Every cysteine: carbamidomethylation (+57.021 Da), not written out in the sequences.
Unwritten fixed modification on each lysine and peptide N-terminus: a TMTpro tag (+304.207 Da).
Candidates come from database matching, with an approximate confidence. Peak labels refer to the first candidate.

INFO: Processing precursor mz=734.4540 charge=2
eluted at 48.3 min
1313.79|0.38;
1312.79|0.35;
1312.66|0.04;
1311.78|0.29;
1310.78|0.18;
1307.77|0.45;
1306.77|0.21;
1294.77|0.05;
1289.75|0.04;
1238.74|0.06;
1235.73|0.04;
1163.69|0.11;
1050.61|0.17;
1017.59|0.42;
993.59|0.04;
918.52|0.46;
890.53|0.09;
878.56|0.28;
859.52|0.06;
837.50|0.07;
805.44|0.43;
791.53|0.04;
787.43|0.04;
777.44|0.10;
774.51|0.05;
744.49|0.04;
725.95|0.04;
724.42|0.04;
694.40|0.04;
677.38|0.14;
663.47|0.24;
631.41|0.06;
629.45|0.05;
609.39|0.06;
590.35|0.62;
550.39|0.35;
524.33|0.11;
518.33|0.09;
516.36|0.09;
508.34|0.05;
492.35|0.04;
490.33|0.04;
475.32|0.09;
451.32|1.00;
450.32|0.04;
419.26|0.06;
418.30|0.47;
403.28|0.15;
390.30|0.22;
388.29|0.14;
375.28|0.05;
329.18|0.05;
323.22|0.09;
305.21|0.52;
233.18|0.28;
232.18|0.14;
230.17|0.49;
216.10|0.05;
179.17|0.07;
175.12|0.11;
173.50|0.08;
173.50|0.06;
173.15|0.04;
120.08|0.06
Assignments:
mz,ion
216.10,int. SQ
305.21,cleaved tag
329.18,int. SQL
390.30,a1
418.30,b1
451.32,y1
475.32,b2
550.39,y2
590.35,b3
663.47,y3
677.38,b4
725.95,precursor-NH3++
774.51,y4-NH3
777.44,a5
787.43,b5-H2O
791.53,y4
805.44,b5
878.56,y5
890.53,a6
918.52,b6
993.59,y6
1017.59,b7
1050.61,y7
Candidate: LGDSQLVK, 99%
Modifications: only the fixed ones; Molecular formula: C53[13C]14H116N12[15N]4O19; Share of listed intensity explained: 55%; Bond coverage: 7 of 7; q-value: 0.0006; Source protein: Damage-specific DNA binding protein 1 (Ddb1, A0ABK0LHY0); Residues: 340-347; Taxon: Rattus norvegicus; Residues the ladder does not order: none

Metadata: The specimen is from Rattus norvegicus. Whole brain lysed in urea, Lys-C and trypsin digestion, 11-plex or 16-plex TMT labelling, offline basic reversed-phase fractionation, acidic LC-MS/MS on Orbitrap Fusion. Sample conditions: material: whole brain. Digestion: trypsin. Instrument and fragmentation method: Orbitrap Fusion, HCD.